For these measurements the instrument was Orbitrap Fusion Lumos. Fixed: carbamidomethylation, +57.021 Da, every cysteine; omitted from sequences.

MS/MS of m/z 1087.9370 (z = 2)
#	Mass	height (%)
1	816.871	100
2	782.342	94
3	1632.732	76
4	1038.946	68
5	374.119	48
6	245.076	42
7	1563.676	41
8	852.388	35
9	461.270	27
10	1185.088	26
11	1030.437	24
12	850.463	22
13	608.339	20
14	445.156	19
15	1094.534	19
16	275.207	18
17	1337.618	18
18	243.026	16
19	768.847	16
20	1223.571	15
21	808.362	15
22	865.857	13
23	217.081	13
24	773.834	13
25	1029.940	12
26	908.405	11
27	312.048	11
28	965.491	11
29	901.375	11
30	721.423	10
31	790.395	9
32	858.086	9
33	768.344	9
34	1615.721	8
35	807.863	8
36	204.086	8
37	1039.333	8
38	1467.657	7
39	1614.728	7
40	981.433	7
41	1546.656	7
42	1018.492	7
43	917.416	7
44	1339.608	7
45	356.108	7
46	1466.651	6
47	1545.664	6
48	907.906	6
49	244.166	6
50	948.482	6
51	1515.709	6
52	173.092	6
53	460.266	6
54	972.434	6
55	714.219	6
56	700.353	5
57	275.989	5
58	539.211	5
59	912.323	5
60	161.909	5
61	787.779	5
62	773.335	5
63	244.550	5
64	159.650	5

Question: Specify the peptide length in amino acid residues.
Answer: Peptide length = 18 residues.

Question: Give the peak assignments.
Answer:
217.081	a(2)
245.076	b(2)
275.207	y(2)
356.108	b(3)-H2O
374.119	b(3)
445.156	b(4)
461.270	y(4)
608.339	y(5)
721.423	y(6)
768.344	y(13)-H3PO4²⁺
768.847	y(13)-H3PO4²⁺+i
816.871	y(14)-H3PO4²⁺
850.463	y(7)
852.388	y(15)-H3PO4²⁺
865.857	y(14)²⁺
901.375	y(15)²⁺
965.491	y(8)
981.433	y(17)-H3PO4²⁺
1038.946	prec-H3PO4²⁺
1094.534	y(9)
1223.571	y(10)
1337.618	y(11)
1466.651	y(12)
1467.657	y(12)+i
1632.732	y(14)-H3PO4

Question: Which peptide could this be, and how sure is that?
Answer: {"DEEAPS[+79.9663]ENEEDELFGEKK": "99%"}

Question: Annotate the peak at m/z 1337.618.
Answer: The ion y(11) gives the peak at m/z 1337.618; it corresponds to the last 11 residues (NEEDELFGEKK), charge 1+.

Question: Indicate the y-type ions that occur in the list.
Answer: y2, y4, y5, y6, y7, y8, y9, y10, y11, y12, y14 and y15.